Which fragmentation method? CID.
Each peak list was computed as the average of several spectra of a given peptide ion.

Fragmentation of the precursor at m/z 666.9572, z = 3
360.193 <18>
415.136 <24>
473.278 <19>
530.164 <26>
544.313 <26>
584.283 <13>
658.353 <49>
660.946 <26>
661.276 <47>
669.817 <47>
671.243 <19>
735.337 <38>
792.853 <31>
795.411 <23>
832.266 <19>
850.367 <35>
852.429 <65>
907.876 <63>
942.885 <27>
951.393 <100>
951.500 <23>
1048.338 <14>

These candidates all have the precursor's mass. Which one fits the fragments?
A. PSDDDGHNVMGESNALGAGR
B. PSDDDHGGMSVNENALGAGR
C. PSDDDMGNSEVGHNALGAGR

Final answer: C, PSDDDMGNSEVGHNALGAGR.

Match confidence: 99%
Ions assigned: 360.193: y(4), 415.136: b(4), 473.278: y(5), 530.164: b(5), 544.313: y(6), 584.283: y(12)(2+), 658.353: y(7), 660.946: p-H2O(3+), 661.276: p-NH3(3+), 669.817: y(14)(2+), 671.243: b(13)(2+), 735.337: y(15)(2+), 792.853: y(16)(2+), 795.411: y(8), 832.266: b(8), 850.367: y(17)(2+), 852.429: y(9), 907.876: y(18)(2+), 942.885: y(19)-NH3(2+), 951.393: y(19)(2+), 951.500: y(10), 1048.338: b(10)